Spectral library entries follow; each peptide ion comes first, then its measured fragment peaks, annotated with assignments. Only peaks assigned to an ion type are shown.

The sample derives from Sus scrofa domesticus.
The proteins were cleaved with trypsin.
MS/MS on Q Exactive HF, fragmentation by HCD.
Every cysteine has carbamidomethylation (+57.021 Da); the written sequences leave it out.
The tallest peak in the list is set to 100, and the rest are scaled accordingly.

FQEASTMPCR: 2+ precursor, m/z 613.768
120.081; 95 = immonium F
175.119; 21 = y1
259.108; 12 = b2-NH3
276.134; 37 = b2
405.179; 13 = b3
415.174; 20 = y3-NH3
432.203; 37 = y3
563.243; 11 = b5
751.321; 25 = y6
822.355; 44 = y7
933.385; 13 = y8-H2O
951.401; 100 = y8
Chance of being right: 0.99

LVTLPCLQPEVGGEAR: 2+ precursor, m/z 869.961
175.118; 5 = y1
185.165; 17 = a2
187.144; 9 = TL-CO internal
201.125; 6 = VT internal
213.161; 39 = b2
215.140; 7 = TL internal
227.102; 7 = PE internal
246.156; 14 = y2
258.090; 11 = PC internal
296.198; 50 = b3-H2O
314.207; 46 = b3
371.176; 14 = LPC internal
489.241; 11 = y5
499.231; 21 = PCLQ internal
588.318; 8 = y6
656.820; 22 = y12^2
713.362; 8 = y13^2
814.405; 85 = y8
925.448; 6 = y9-NH3
942.460; 18 = y9
1055.538; 12 = y10
1215.583; 10 = y11
1312.635; 100 = y12
Chance of being right: 0.99

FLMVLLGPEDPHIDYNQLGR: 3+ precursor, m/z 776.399
110.071; 17 = immonium H
120.081; 63 = immonium F
136.075; 23 = immonium Y
175.118; 15 = y1
203.121; 20 = MV-CO internal
231.116; 19 = MV internal
233.164; 73 = a2
235.118; 66 = PH internal
261.160; 100 = b2
342.129; 17 = PED internal
344.201; 17 = LMV internal
392.200; 35 = b3
397.205; 15 = LGPE internal
399.153; 31 = GPED internal
491.269; 15 = b4
558.283; 28 = y9^2
606.810; 95 = y10^2
750.386; 42 = y6
805.882; 41 = y14^2
862.416; 22 = y15^2
862.915; 25 = y15^2 iso1
865.411; 70 = y7
978.496; 69 = y8
1212.605; 72 = y10
Chance of being right: 0.99